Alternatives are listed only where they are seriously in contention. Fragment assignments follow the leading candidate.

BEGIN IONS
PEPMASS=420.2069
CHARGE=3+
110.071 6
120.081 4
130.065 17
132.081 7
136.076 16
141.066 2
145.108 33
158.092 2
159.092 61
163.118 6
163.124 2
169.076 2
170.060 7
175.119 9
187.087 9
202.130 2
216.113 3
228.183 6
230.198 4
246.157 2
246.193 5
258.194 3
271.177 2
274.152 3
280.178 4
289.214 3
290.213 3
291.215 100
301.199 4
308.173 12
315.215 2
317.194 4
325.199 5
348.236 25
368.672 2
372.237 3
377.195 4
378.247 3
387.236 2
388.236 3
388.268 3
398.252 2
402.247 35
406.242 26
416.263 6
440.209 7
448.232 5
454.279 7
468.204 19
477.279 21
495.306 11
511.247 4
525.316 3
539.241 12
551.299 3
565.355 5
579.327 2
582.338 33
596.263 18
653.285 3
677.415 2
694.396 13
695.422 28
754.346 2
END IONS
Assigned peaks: y1 +K[+144.1021] at 291.215, y2 +D at 406.242, y3 +A at 477.279, b1 +[+144.1021]-Y at 308.173, b2 +C[+57.0215] at 468.204, b3 +A at 539.241, b4 +G at 596.263, y2-H2O at 388.236, a1 at 280.178, a2 at 440.209, a3 at 511.247, Imm-Y at 136.076, Imm-W at 159.092, intact tag at 145.108
Best candidate: [+144.1021]-YC[+57.0215]AGWADK[+144.1021] (prob. 99%)
Modifications: an iTRAQ 4-plex tag on the N-terminus, carbamidomethylation on C2 and an iTRAQ 4-plex tag on K8
Elemental formula: C51[13C]6H83N13[15N]2O15S
Monoisotopic mass: 1257.6056 Da
Precursor mass error: -5.3 ppm
Bond coverage: 7 of 7
Protein match: Aldehyde dehydrogenase 1A1 (Aldh1a1, P24549)
Position in protein: 132-139
Stretches of unproven order: none

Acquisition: Derived from Mus musculus. Sample details: material: sperm; itraq mix: Cmtm4 knockout and wild type. Peptides were produced with trypsin as the protease. Spectra from Q Exactive.